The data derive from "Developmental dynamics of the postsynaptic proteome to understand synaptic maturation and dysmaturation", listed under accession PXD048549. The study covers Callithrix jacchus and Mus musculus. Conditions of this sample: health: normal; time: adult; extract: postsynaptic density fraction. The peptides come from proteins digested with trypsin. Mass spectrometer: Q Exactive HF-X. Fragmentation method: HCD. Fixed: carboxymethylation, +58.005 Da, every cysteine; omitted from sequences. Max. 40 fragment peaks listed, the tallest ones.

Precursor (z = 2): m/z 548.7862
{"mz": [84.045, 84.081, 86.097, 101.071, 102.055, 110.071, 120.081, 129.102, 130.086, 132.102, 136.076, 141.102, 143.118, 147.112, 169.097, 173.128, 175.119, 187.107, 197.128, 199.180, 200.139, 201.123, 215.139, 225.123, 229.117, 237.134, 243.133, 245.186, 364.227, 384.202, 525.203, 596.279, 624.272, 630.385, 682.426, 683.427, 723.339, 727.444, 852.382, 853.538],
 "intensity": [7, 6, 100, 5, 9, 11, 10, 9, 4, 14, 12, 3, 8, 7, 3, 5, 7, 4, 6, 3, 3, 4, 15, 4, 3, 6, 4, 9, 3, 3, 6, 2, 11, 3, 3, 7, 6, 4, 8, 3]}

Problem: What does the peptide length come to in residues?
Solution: 10 residues long.

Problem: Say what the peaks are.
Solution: y1 +L = 132.10, y2 +L = 245.19, b5 = 525.20, b6 +V = 624.27, b7 +V = 723.34, b8 +E = 852.38, a6 = 596.28, VE-CO internal = 201.12, EL-CO internal = 215.14, EL-H2O internal = 225.12, VE internal = 229.12, EL internal = 243.13, imm E-H2O = 84.05, imm L/I = 86.10, imm Q = 101.07, imm E = 102.06, imm H = 110.07

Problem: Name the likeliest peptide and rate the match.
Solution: SGHDQVVELL
Conf.: 0.99

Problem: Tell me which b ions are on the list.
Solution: b5, b6, b7 and b8.

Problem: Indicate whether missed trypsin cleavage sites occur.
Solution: No, none.